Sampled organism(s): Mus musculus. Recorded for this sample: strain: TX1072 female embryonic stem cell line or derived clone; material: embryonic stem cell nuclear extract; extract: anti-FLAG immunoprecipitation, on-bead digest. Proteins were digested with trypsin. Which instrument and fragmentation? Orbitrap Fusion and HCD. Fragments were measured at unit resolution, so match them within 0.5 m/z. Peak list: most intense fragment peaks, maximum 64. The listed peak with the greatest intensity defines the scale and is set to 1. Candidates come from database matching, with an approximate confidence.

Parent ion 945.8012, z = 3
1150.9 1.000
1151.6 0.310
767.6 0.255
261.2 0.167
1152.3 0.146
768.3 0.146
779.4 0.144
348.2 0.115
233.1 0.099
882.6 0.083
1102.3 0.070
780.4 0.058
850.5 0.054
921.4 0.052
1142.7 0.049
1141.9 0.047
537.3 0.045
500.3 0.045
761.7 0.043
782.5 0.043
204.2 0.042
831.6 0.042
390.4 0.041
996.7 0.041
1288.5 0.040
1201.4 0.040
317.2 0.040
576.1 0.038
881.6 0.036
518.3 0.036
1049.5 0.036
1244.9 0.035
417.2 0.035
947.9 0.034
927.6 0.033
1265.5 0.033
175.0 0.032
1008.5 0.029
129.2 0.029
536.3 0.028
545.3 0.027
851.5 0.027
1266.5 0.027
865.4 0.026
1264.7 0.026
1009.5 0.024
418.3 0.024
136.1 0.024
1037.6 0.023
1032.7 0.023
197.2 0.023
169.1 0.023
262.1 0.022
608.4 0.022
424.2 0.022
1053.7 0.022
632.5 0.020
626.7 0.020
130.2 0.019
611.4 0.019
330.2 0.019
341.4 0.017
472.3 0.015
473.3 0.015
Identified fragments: 1150.9 = y22²⁺; 767.6 = y22³⁺; 261.2 = b2; 779.4 = y6; 348.2 = b3; 233.1 = a2; 882.6 = y17²⁺; 1102.3 = y21²⁺; 780.4 = y6 13C; 850.5 = y7; 921.4 = y8; 831.6 = b8; 390.4 = y6²⁺; 518.3 = b5-H2O; 1049.5 = y9; 536.3 = b5; 545.3 = y4; 851.5 = y7 13C; 1053.7 = y20²⁺; 632.5 = y11²⁺
Putative peptide: M[Oxidation]LSSTPPTQIACAPSAITQAAPHQQNR - near certain
Monoisotopic mass: 2834.3803 Da
Explained intensity: 56%
Backbone bonds with an ion: 13 of 26
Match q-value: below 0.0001
Source protein: Nuclear receptor corepressor 1 (Ncor1, Q60974)
Location: 2405-2431
Taxon: Mus musculus
Residues the ladder does not order: M1-L2, S4-T5, Q9-I10, A11-A16, I17-T18, P22-H23, Q24-R27